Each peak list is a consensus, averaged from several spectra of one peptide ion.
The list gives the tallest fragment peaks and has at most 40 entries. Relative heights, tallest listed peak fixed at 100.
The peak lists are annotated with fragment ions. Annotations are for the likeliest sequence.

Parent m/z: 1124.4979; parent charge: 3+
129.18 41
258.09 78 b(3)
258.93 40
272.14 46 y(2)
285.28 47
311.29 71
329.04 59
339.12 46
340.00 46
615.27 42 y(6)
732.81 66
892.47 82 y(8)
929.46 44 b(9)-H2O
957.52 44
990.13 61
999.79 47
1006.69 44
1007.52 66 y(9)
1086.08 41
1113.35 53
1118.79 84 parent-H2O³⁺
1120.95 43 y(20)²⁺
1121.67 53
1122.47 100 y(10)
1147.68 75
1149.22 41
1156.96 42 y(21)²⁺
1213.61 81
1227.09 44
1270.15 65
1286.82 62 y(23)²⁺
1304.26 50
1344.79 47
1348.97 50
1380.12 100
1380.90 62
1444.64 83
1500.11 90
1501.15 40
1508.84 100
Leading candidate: EAGVQEADFLANVDKLSEDAFDDQC(mmts)TGANPR
Assignment confidence: 90%
Formula: C140H215N39O54S2; Intensity explained: 29%

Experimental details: The sample was obtained from Escherichia coli. For these spectra the fragmentation method was HCD. Low-resolution MS/MS; allow 0.5 m/z on fragment masses.